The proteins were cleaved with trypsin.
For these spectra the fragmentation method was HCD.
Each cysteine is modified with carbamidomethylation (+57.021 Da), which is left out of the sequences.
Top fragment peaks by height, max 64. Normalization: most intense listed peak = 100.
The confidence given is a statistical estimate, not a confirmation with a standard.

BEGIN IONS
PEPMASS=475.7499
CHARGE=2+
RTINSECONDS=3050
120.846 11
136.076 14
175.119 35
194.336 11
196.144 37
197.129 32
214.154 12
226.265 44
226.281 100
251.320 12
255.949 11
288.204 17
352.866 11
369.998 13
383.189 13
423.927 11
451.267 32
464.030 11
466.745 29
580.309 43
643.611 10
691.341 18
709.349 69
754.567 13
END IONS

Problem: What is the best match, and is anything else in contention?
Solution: QLEEYIR
Conf.: firm, 99%

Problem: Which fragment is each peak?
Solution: 136.076 -> imm(Y); 175.119 -> y1; 214.154 -> a2; 288.204 -> y2; 451.267 -> y3; 466.745 -> parent-18^2+; 580.309 -> y4; 691.341 -> y5-18; 709.349 -> y5

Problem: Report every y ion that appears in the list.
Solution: y1, y2, y3, y4 and y5.

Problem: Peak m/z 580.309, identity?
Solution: That peak, m/z 580.309, is y4: the last 4 residues (EYIR), charge 1+.

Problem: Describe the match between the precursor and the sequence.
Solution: The error is -1.7 ppm, given a calculated m/z of 475.7507.

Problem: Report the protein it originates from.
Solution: Uncharacterized protein (CHLRE_06g295450v5, A8IPI7, Chlamydomonas reinhardtii), residues 234 to 240 (shared; other genes: 1).